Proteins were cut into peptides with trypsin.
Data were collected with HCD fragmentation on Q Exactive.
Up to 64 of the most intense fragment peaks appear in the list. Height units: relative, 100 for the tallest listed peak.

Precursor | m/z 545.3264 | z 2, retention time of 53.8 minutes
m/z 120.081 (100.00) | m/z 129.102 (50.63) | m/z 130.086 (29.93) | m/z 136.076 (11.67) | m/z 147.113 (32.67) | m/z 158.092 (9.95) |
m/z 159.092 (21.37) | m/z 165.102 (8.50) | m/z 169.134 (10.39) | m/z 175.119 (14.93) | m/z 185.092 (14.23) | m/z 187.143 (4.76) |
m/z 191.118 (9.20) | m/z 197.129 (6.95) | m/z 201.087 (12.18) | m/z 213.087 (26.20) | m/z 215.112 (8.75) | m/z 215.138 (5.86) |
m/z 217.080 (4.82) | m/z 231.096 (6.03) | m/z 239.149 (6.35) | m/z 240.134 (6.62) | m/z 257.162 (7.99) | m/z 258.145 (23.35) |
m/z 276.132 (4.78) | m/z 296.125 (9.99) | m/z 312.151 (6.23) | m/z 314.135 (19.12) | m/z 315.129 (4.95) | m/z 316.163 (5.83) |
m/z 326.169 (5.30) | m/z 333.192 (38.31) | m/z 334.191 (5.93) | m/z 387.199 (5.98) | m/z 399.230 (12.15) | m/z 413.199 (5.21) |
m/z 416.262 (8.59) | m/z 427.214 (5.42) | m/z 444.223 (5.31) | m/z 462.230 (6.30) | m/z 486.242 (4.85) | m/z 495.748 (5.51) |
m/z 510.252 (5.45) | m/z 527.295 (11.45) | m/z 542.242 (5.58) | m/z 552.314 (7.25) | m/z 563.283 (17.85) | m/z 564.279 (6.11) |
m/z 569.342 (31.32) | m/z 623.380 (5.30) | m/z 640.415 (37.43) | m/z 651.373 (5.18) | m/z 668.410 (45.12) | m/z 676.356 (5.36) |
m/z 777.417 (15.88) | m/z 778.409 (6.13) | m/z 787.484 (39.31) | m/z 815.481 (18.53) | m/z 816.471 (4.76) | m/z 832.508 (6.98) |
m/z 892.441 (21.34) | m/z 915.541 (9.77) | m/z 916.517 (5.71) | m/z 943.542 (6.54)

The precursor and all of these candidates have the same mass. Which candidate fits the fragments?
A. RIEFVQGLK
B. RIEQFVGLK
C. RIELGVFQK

RIELGVFQK, candidate C. How many b and y ions match? 3 for A, 4 for B and 6 for C.

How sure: 99%
Identified fragments:
m/z 120.081: Imm-F
m/z 129.102: y1-H2O
m/z 668.410: b6
m/z 787.484: a7
m/z 640.415: a6
m/z 147.113: y1
m/z 569.342: b5
m/z 130.086: y1-NH3
m/z 258.145: y2-NH3
m/z 815.481: b7
m/z 399.230: b3
m/z 915.541: y8-H2O
m/z 257.162: y2-H2O
m/z 552.314: b5-NH3
m/z 943.542: b8
m/z 916.517: y8-NH3